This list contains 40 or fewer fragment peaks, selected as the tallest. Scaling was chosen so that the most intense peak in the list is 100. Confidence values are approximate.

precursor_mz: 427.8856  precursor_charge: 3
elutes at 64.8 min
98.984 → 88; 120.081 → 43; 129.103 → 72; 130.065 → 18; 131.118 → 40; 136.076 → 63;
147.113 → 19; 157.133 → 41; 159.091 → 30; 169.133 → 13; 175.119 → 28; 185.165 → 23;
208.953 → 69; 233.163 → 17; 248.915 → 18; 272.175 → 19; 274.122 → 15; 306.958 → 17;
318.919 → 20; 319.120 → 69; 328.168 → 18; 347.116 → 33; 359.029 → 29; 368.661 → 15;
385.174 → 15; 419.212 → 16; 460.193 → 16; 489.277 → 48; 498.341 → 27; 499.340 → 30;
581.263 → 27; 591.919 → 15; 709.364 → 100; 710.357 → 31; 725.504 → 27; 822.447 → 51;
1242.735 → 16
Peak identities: 147.113 = y1 +K, 489.277 = y4 +GER, 709.364 = y6 +GY, 822.447 = y7 +L, 274.122 = b2 +IC[Carbamidomethyl], 129.103 = y1-H2O, 136.076 = imm. Y, 159.091 = imm. W
Best hit: IC[Carbamidomethyl]WLGYGERK [confident, 99%]
Mods: carbamidomethylation on C2
Chemical formula: C58H88N16O15S
Calculated monoisotopic mass: 1280.6336 Da
Mass error: +1.1 ppm
Share of listed intensity explained: 32%
Cleavages seen: 5 of 9
Residues whose order the peaks leave open: I1-C2, G5-Y6, G7-R9

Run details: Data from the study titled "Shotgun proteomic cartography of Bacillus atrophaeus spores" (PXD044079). Sampled organism(s): Bacillus atrophaeus ATCC 9372. Sample details: strain: ATCC 9372; material: spores; extract: SDS-PAGE single band, trypsin digest. The digesting enzyme was trypsin. Recorded on Q Exactive HF.